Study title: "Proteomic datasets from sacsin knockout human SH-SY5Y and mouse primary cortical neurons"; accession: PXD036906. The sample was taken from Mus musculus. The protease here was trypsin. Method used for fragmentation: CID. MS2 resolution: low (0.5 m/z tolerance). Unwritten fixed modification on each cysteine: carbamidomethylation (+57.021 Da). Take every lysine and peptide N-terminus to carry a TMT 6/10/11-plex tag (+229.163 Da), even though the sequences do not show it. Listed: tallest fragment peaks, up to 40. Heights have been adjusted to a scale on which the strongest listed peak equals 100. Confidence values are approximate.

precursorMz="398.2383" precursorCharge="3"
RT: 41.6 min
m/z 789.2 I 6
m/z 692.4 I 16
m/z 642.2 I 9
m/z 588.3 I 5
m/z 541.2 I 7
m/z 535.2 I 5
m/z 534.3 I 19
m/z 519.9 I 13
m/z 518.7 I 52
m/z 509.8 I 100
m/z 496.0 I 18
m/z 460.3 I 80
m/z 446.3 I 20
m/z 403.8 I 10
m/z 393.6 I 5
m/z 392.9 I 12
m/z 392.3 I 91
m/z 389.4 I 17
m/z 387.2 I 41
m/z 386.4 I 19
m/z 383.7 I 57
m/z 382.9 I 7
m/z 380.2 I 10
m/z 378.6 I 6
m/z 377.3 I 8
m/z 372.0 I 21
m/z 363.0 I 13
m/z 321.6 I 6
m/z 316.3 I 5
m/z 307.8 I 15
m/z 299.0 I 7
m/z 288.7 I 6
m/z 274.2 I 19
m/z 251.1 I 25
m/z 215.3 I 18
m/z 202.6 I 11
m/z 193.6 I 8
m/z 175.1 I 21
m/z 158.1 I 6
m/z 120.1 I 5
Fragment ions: y1 (175.1), y2 (274.2), y3 (387.2), y4 (534.3), y6 (692.4), b1 (386.4), b1 2+ (193.6), b2 2+ (251.1), b5 2+ (403.8), b6 2+ (460.3), b7 2+ (509.8), y1-NH3 (158.1), b3-NH3 (541.2), precursor-H2O 3+ (392.3), F immonium (120.1), y4 isotope (535.2)
Interpretation: RDGTFLVR
ID confidence: secure
Other candidates: -
Precursor error: +0.3 ppm
Backbone bonds with an ion: 6 of 7
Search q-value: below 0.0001
Taxon: Mus musculus